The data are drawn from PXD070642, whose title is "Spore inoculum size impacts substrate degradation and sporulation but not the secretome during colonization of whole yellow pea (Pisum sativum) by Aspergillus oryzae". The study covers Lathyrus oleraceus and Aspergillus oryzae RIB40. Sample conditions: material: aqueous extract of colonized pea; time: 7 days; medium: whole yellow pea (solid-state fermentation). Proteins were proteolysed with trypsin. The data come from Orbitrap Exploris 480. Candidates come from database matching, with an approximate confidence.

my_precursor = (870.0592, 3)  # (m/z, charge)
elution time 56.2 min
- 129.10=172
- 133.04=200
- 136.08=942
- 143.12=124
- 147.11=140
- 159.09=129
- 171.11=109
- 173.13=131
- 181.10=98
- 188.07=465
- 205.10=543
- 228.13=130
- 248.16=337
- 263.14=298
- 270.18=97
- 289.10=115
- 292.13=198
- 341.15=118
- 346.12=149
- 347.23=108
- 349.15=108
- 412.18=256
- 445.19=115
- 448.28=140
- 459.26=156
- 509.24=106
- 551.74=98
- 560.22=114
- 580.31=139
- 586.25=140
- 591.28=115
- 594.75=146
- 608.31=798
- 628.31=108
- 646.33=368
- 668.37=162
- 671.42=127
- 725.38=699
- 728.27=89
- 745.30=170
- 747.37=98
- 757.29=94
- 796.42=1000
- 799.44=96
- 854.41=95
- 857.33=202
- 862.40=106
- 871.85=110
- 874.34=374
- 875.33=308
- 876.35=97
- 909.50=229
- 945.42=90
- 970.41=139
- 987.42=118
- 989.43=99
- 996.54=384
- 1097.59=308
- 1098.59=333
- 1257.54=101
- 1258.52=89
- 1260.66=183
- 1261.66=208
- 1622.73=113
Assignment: C[+57.0215]QGVDNAELNSC[+57.0215]YTSIAGGYTVTK [99%]
Molecular formula: C108H170N30O41S2
Monoisotopic mass: 2607.1581 Da
Mass error: -0.9 ppm
Share of listed intensity explained: 51%
Bonds covered: 18 of 23
Protein match: Inactive AA13 family lytic polysaccharide monooxygenase (AA13, Q2U8Y3)
Taxon: Aspergillus oryzae
Measured neutral mass: 2607.156 Da
Order taken from the database: C1-Q2, N6-A7, N10-C12, G19-Y20
Assignments:
ion	m/z
y1-H2O	129.10
a1	133.04
Imm-Y	136.08
y1	147.11
int. LN	228.13
y2	248.16
b2	289.10
b3	346.12
y3	347.23
int. AGGY	349.15
b4	445.19
y4	448.28
b5	560.22
y6	668.37
y7	725.38
b7-NH3	728.27
b7	745.30
y8	796.42
b8	874.34
y9	909.50
b9	987.42
y10	996.54
y11	1097.59
y11 isotope	1098.59
y12	1260.66
y12 isotope	1261.66